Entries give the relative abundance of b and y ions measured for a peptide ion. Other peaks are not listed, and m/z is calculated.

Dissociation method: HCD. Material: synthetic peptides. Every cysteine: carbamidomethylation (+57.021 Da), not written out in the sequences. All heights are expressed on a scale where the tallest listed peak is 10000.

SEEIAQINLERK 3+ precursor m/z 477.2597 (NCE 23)
217.082[2600] "b2" / 303.214[100] "y2" / 346.124[800] "b3" / 386.737[200] "y6^2" / 450.767[400] "y7^2" / 459.209[200] "b4" / 486.285[2500] "y8^2" / 542.827[2500] "y9^2"
545.341[100] "y4" / 607.349[10000] "y10^2" / 659.383[400] "y5" / 671.870[800] "y11^2" / 772.468[300] "y6" / 971.563[100] "y8"

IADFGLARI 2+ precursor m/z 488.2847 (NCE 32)
132.102[100] "y1" / 185.128[2800] "b2" / 288.203[300] "y2" / 300.155[2300] "b3" / 338.711[200] "y6^2" / 359.240[900] "y3" / 431.743[100] "y8^2" / 472.324[800] "y4"
504.245[200] "b5" / 529.346[5298] "y5" / 676.414[5898] "y6" / 791.441[10000] "y7" / 844.468[300] "b8" / 862.478[7100] "y8"

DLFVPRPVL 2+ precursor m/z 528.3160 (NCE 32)
229.118[3101] "b2" / 291.192[1899] "y5^2" / 376.187[2400] "b3" / 484.324[600] "y4" / 581.377[10000] "y5" / 680.445[2000] "y6" / 827.514[1801] "y7"

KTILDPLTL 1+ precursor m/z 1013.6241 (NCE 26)
230.150[200] "b2" / 443.286[1600] "y4" / 456.318[700] "b4" / 558.313[700] "y5" / 571.345[10000] "b5" / 668.398[200] "b6" / 671.397[200] "y6" / 781.482[1899] "b7"
882.529[2400] "b8" / 885.529[200] "y8"

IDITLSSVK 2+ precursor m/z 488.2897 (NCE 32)
147.113[900] "y1" / 229.118[6899] "b2" / 246.181[700] "y2" / 333.213[1500] "y3" / 342.202[400] "b3" / 374.234[300] "y7^2" / 420.245[3301] "y4" / 443.250[700] "b4"
533.329[3899] "y5" / 634.377[9502] "y6" / 747.461[9399] "y7" / 862.488[10000] "y8"

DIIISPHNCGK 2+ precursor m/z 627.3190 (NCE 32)
147.113[100] "y1" / 204.134[400] "y2" / 229.118[10000] "b2" / 308.137[1100] "y5^2" / 342.202[6099] "b3" / 356.663[1899] "y6^2" / 364.165[900] "y3" / 400.179[1899] "y7^2"
455.286[700] "b4" / 456.721[1200] "y8^2" / 478.208[2600] "y4" / 513.263[1700] "y9^2" / 542.318[300] "b5" / 569.805[100] "y10^2" / 615.267[4800] "y5" / 712.320[8901] "y6"
799.352[8599] "y7" / 912.436[6899] "y8" / 1025.520[2800] "y9"

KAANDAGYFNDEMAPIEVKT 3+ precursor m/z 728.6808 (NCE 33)
120.066[3749] "y1" / 200.139[937] "b2" / 248.160[8749] "y2" / 271.176[312] "b3" / 343.708[5625] "y6^2" / 347.229[2813] "y3" / 379.226[625] "y7^2" / 385.219[625] "b4"
476.271[1875] "y4" / 500.246[1875] "b5" / 571.283[1562] "b6" / 584.257[2187] "b11^2" / 589.356[937] "y5" / 628.305[4062] "b7" / 648.778[625] "b12^2" / 686.408[10000] "y6"
757.445[5000] "y7" / 791.368[9375] "b8" / 888.486[3436] "y8" / 938.437[2813] "b9" / 1017.529[937] "y9" / 1132.555[937] "y10" / 1167.506[1250] "b11" / 1246.598[625] "y11"
1296.549[1250] "b12"

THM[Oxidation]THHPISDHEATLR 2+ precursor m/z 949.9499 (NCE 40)
175.119[1400] "y1" / 239.114[3501] "b2" / 288.203[300] "y2" / 386.149[1200] "b3" / 389.251[300] "y3" / 460.288[1700] "y4" / 487.197[800] "b4" / 569.796[400] "y10^2"
589.330[400] "y5" / 624.256[700] "b5" / 638.326[500] "y11^2" / 706.855[200] "y12^2" / 726.389[6602] "y6" / 761.315[300] "b6" / 841.416[500] "y7" / 928.448[900] "y8"
1041.532[600] "y9" / 1138.585[10000] "y10" / 1275.644[2300] "y11" / 1412.703[600] "y12" / 1513.751[300] "y13"

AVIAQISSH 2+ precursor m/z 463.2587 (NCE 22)
156.077[500] "y1" / 171.113[5000] "b2" / 243.109[400] "y2" / 284.197[2700] "b3" / 286.145[600] "y5^2" / 321.664[200] "y6^2" / 330.141[1500] "y3" / 355.234[1100] "b4"
378.206[6499] "y7^2" / 427.740[500] "y8^2" / 443.225[2000] "y4" / 483.293[500] "b5" / 571.283[3501] "y5" / 596.377[400] "b6" / 642.321[9199] "y6" / 683.409[100] "b7"
755.405[10000] "y7"

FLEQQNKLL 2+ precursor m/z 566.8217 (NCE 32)
132.102[2100] "y1" / 245.186[2100] "y2" / 261.160[9199] "b2" / 373.281[2000] "y3" / 390.202[1801] "b3" / 444.732[200] "b7^2" / 487.324[1100] "y4" / 518.261[1400] "b4"
615.382[1400] "y5" / 646.320[1600] "b5" / 760.362[1200] "b6" / 872.484[10000] "y7" / 888.457[1600] "b7" / 985.568[1300] "y8" / 1001.541[1200] "b8"